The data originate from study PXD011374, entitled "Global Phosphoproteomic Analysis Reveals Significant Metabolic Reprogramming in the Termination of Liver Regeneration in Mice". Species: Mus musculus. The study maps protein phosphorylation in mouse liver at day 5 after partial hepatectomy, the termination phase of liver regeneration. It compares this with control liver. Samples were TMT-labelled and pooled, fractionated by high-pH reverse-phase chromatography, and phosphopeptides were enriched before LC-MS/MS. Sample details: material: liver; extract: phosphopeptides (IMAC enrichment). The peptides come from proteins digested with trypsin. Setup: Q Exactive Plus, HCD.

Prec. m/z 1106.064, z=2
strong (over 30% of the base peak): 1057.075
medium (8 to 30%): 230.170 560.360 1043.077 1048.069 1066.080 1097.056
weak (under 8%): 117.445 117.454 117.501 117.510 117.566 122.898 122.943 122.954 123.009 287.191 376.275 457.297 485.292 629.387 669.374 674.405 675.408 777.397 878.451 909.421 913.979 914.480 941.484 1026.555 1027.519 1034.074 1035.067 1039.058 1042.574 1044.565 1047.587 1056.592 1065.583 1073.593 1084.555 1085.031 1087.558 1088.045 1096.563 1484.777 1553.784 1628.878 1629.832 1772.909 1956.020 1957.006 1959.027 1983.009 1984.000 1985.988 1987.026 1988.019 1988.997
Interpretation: [TMT6plex]-GPTPSGTNVGSSGRS[Phospho]PSK[TMT6plex] (confidence 0.98)
Modifications: a TMT 6/10/11-plex tag on the N-terminus, phosphorylation on S15 and a TMT 6/10/11-plex tag on K18; Theoretical neutral mass: 2210.1098 Da; Share of listed intensity explained: 59%; Bonds covered: 8 of 17; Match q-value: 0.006; Source protein: Protein transport protein Sec61 subunit beta (Sec61b, Q9CQS8); Taxon: Mus musculus; Order not shown by the fragments: P2-T3, P4-S5, G6-N8, V9-S11, S12-R14, P16-S17
Assigned peaks: y1+ 376.28; y3+ 560.36; y7+ 1027.52; b1+ 287.19; b3+ 485.29; b5+ 669.37; b8+ 941.48; b14+ 1484.78; y4-H3PO4+ 629.39; y9-H3PO4+ 1073.59; y17-H3PO4++ 913.98; b15-H3PO4+ 1553.78; b15-H3PO4++ 777.40; b17-H2O++ 909.42; a3+ 457.30; precursor-H3PO4++ 1057.08; precursor-H2O++ 1097.06; whole tag 230.17; y17-H3PO4++ M+1 914.48